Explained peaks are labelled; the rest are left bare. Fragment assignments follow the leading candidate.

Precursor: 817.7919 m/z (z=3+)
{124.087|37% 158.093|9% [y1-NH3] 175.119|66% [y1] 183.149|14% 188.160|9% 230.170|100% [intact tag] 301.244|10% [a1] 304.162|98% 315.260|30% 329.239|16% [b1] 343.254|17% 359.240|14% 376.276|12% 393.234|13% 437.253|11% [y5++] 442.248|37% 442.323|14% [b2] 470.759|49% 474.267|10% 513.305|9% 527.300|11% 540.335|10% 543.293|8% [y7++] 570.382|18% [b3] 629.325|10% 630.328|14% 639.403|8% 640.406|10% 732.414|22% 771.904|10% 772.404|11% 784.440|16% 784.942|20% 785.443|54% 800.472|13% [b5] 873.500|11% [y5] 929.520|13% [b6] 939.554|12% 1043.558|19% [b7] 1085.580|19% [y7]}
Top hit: (tmt)-VLQTEENPLLPDEK(tmt)PDR
Certainty: 99%
Alternatives: none close
Modified residues: a TMT 6/10/11-plex tag on the N-terminus and a TMT 6/10/11-plex tag on K14
Calculated monoisotopic mass: 2450.3422 Da
Precursor mass error: +4.7 ppm
Share of listed intensity explained: 37%
Bonds covered: 9 of 16
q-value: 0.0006
From protein: Ecto-ADP-ribosyltransferase 3 (Art3, Q8R2G4)
Position in protein: 306-322
Measured neutral mass: 2450.354 Da
Order not shown by the fragments: T4-E5, P8-L10, P11-D12, E13-D16

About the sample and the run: The material is from Mus musculus. The sample: strain: C57BL/6 background; material: tibialis anterior muscle; health: mixed: healthy and Duchenne muscular dystrophy models; time: 16 weeks of age; multiplexed genotypes: wild type, mdx, mdx52 (3 mice each); fraction: IEF fraction 31. The protease used was trypsin. Tandem mass spectra were obtained on Q Exactive by means of HCD fragmentation.